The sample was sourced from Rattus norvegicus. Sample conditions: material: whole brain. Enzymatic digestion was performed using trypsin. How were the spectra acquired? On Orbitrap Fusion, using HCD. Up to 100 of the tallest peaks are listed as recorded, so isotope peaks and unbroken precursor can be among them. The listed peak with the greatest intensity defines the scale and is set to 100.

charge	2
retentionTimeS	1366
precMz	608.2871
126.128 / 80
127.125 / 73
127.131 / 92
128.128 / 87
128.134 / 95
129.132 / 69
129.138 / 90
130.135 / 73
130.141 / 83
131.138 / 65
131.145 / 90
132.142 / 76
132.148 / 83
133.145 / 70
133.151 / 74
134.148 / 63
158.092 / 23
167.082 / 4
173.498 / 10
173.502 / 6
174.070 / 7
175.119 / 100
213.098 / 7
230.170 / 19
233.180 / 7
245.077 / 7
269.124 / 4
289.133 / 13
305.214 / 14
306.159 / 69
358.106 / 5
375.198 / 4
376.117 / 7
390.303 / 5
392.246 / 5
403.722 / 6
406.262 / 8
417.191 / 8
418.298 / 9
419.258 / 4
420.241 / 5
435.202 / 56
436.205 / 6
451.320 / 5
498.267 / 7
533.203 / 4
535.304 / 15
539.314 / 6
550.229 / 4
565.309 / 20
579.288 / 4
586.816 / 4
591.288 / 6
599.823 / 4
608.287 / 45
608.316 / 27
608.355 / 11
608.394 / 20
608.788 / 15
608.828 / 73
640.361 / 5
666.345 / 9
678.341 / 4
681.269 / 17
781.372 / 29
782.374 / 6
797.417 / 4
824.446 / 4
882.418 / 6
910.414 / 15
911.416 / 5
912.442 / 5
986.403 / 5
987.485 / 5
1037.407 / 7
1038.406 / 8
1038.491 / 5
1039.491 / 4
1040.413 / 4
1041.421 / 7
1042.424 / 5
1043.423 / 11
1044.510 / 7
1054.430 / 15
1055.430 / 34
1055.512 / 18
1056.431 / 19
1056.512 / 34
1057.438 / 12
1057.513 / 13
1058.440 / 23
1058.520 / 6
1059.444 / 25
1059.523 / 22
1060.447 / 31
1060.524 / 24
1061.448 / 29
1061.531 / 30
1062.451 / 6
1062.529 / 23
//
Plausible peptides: {"[+304.2071]-TEMDEMR": "near certain, 99%"}
Formula: C42[13C]7H83N11[15N]2O18S2
Monoisotopic mass: 1214.5596 Da
Mass error: +0.0 ppm
Cleavages seen: 6 of 6
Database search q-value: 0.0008
Organism: Rattus norvegicus
Residues whose order the peaks leave open: none
Fragment ions: 175.119 y1+, 306.159 y2+, 435.202 y3+, 550.229 y4+, 681.269 y5+, 406.262 b1+, 535.304 b2+, 666.345 b3+, 781.372 b4+, 910.414 b5+, 158.092 y1-NH3+, 289.133 y2-NH3+, 417.191 y3-H2O+, 533.203 y4-NH3+, 882.418 a5+, 608.287 precursor++, 358.106 internal EMD-H2O, 376.117 internal EMD, 305.214 intact tag, 126.128 reporter, 127.125 reporter, 127.131 reporter, 128.128 reporter, 128.134 reporter, 129.132 reporter, 129.138 reporter, 130.135 reporter, 130.141 reporter, 131.138 reporter, 131.145 reporter, 132.142 reporter, 132.148 reporter, 133.145 reporter, 133.151 reporter, 134.148 reporter, 436.205 y3+ iso1, 782.374 b4+ iso1, 911.416 b5+ iso1